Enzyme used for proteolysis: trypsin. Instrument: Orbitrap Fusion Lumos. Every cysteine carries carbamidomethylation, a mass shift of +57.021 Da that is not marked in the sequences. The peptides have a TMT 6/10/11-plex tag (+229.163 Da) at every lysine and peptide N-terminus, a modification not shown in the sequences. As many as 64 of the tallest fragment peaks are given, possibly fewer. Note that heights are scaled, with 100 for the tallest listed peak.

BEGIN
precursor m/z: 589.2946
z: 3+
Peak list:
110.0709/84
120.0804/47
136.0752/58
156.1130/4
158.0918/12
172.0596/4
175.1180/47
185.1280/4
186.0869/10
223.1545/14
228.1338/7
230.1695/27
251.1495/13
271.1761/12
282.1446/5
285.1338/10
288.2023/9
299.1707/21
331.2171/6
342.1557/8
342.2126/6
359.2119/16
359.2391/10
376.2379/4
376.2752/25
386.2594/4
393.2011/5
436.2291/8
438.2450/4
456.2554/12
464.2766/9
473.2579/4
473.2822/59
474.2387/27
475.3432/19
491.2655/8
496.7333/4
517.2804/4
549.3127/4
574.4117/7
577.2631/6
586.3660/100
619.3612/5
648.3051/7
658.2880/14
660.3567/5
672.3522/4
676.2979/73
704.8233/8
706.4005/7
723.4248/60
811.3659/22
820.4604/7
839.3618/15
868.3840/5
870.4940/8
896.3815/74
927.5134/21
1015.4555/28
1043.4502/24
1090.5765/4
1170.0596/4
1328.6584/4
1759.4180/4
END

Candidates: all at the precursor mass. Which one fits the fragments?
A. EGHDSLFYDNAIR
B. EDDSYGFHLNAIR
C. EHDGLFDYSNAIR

Chosen: B (EDDSYGFHLNAIR). Number of matched b and y ions: 5 for A, 15 for B and 5 for C.

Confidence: 0.99
Peaks accounted for: 586.3660 [y5]; 110.0709 [imm H]; 896.3815 [b6]; 676.2979 [b4]; 723.4248 [y6]; 473.2822 [y4]; 136.0752 [imm Y]; 175.1180 [y1]; 120.0804 [imm F]; 1015.4555 [a7]; 230.1695 [tag ion]; 474.2387 [b2]; 1043.4502 [b7]; 811.3659 [a5]; 927.5134 [y8]; 299.1707 [int LNA]; 359.2119 [b1]; 839.3618 [b5]; 658.2880 [b4-H2O]; 223.1545 [int HL-CO]; 251.1495 [int HL]; 271.1761 [y2-NH3]; 456.2554 [y4-NH3]; 158.0918 [y1-NH3]; 359.2391 [y3]; 186.0869 [int NA]; 285.1338 [int FH]; 288.2023 [y2]; 436.2291 [int HLNA]; 870.4940 [y7]; 342.1557 [int GFH]; 648.3051 [a4]; 706.4005 [y6-NH3]; 228.1338 [int LN]; 342.2126 [y3-NH3]; 331.2171 [a1]; 868.3840 [a6]; 185.1280 [int AI]; 1090.5765 [y9]